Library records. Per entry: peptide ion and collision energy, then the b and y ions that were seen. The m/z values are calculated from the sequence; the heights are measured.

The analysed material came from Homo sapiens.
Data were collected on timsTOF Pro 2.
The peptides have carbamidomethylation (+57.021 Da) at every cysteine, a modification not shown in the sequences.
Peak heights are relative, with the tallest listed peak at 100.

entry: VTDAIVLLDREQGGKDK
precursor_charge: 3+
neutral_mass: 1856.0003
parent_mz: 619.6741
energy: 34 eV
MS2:
262.140, 51% = y2
316.150, 38% = b3
387.187, 36% = b4
447.256, 30% = y4
500.271, 45% = b5
504.278, 38% = y5
516.757, 58% = y9^2
573.299, 45% = y10^2
599.340, 29% = b6
613.343, 41% = b11^2
629.841, 52% = y11^2
632.336, 47% = y6
679.375, 91% = y12^2
712.424, 26% = b7
735.917, 80% = y13^2
761.379, 41% = y7
771.436, 66% = y14^2
798.441, 41% = b15^2
828.949, 100% = y15^2
879.473, 95% = y16^2
917.480, 51% = y8
940.535, 34% = b9
1032.507, 31% = y9
1096.636, 33% = b10
1145.591, 14% = y10
1258.675, 38% = y11
1357.743, 32% = y12

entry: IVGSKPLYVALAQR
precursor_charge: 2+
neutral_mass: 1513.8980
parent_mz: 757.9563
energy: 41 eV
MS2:
303.178, 99% = y2
357.213, 78% = b4
485.308, 39% = b5
558.336, 84% = y5
657.404, 59% = y6
1028.614, 51% = b10
1030.604, 76% = y9
1245.731, 72% = y11
1302.753, 100% = y12

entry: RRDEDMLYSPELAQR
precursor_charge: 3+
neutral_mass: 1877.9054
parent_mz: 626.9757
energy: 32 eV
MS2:
336.657, 97% = b5^2
402.177, 50% = b6^2
487.299, 66% = y4
540.251, 100% = b8^2
583.767, 77% = b9^2
616.341, 29% = y5
672.306, 47% = b5
696.814, 57% = b11^2
713.394, 39% = y6
753.356, 99% = b12^2
788.875, 69% = b13^2
800.426, 57% = y7
803.346, 63% = b6
916.431, 44% = b7
963.489, 65% = y8
1076.573, 28% = y9
1166.526, 18% = b9
1207.614, 43% = y10
1263.579, 41% = b10

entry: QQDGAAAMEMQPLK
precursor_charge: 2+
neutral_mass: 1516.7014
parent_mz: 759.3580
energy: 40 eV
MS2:
257.124, 41% = b2
357.250, 63% = y3
372.151, 32% = b3
429.173, 41% = b4
485.308, 51% = y4
500.210, 48% = b5
571.247, 38% = b6
616.349, 56% = y5
745.391, 23% = y6
773.325, 31% = b8
876.432, 32% = y7
947.469, 100% = y8
1018.506, 40% = y9
1089.543, 33% = y10
1146.565, 41% = y11
1161.466, 36% = b11
1261.592, 64% = y12

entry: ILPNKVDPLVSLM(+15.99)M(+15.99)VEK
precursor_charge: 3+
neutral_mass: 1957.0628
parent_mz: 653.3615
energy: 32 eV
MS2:
484.743, 63% = y8^2
522.259, 83% = y4
588.853, 90% = b11^2
589.812, 100% = y10^2
665.434, 16% = b6
669.295, 25% = y5
780.461, 29% = b7
782.379, 50% = y6
817.928, 58% = y14^2
866.455, 88% = y15^2
869.411, 60% = y7
877.514, 56% = b8
922.997, 67% = y16^2
968.479, 36% = y8
990.598, 24% = b9
1178.616, 57% = y10
1293.643, 46% = y11